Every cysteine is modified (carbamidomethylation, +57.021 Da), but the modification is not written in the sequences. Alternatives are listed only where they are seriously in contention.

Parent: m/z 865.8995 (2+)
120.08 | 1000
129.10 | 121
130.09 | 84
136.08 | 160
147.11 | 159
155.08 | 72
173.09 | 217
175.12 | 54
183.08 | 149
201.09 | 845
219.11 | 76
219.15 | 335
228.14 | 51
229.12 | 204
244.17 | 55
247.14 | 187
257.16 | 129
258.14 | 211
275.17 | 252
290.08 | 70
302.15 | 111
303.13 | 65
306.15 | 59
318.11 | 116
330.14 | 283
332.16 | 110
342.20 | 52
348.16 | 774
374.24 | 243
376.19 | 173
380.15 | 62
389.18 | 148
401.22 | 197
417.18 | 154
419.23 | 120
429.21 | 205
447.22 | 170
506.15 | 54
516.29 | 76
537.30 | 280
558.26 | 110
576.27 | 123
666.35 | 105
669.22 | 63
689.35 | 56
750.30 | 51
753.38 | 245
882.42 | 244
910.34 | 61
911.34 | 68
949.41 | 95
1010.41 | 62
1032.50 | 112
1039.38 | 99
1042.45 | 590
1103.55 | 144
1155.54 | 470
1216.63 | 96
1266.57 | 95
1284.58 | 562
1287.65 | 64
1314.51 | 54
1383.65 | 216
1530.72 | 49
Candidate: EAFVELCESEYVQK, almost certain, 99%
PTMs: only the fixed ones | Elemental formula: C76H115N17O27S | Matched intensity: 81% | Bonds covered: 12 of 13 | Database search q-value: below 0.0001 | Observed mass: 1729.784 Da
Peaks accounted for: 147.11 is y1+; 275.17 is y2+; 374.24 is y3+; 537.30 is y4+; 666.35 is y5+; 753.38 is y6+; 882.42 is y7+; 1042.45 is y8+; 1155.54 is y9+; 1284.58 is y10+; 1383.65 is y11+; 1530.72 is y12+; 201.09 is b2+; 348.16 is b3+; 447.22 is b4+; 576.27 is b5+; 689.35 is b6+; 129.10 is y1-H2O+; 130.09 is y1-NH3+; 257.16 is y2-H2O+; 258.14 is y2-NH3+; 1266.57 is y10-H2O+; 183.08 is b2-H2O+; 330.14 is b3-H2O+; 429.21 is b4-H2O+; 558.26 is b5-H2O+; 173.09 is a2+; 419.23 is a4+; 219.11 is int AF; 219.15 is int FV-CO; 228.14 is int VQ; 229.12 is int VE; 247.14 is int FV; 290.08 is int CE; 342.20 is int VEL; 376.19 is int FVE; 380.15 is int SEY; 506.15 is int CESE; 120.08 is immonium F; 136.08 is immonium Y

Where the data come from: Sample source (organism): Ectocarpus siliculosus. Recorded for this sample: strain: Ec32; material: histones from isolated nuclei; extract: acid-extracted histones, SDS-PAGE gel band, protease digest. The digesting enzyme was trypsin. MS instrument: Q Exactive HF-X | fragmentation: HCD.